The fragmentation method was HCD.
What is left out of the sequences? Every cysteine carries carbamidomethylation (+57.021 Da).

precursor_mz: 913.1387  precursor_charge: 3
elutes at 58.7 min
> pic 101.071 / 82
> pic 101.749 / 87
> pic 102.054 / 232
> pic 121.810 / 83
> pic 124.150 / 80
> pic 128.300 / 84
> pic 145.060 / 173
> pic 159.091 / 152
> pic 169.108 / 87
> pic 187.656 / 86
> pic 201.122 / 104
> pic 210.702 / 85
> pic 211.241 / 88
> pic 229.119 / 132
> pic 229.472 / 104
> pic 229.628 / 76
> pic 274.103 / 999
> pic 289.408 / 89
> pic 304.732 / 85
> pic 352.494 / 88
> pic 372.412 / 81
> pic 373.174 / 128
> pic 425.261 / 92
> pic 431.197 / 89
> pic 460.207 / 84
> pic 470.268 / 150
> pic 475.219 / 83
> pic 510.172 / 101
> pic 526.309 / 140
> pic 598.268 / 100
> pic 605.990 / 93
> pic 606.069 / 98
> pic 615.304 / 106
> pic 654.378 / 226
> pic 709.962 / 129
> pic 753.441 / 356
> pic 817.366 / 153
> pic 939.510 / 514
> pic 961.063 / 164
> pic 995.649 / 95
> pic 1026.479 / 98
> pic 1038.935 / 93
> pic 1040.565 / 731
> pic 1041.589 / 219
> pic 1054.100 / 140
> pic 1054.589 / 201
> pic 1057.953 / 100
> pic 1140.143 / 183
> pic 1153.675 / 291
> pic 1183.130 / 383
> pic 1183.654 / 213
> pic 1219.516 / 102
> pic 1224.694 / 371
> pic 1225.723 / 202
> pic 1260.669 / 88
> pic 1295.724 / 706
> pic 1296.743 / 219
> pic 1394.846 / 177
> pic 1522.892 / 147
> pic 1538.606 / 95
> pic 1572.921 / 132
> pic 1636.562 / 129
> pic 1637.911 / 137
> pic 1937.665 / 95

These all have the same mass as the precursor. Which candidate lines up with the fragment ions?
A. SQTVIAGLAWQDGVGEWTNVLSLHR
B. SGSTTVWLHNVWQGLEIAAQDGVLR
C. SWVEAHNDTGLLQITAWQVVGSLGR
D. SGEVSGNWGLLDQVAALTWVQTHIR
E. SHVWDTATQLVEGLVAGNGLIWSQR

The answer is SGEVSGNWGLLDQVAALTWVQTHIR, option D. The matched b and y ions number 2 for A, 1 for B, 1 for C, 14 for D and 1 for E.

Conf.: 0.99
Matched peaks:
101.07	imm(Q)
102.05	imm(E)
145.06	b2
159.09	imm(W)
229.12	internal EV
274.10	b3
373.17	b4
425.26	y3
460.21	b5
470.27	y7(2+)
526.31	y4
654.38	y5
753.44	y6
939.51	y7
1040.57	y8
1183.13	y21(2+)
1224.69	y10
1295.72	y11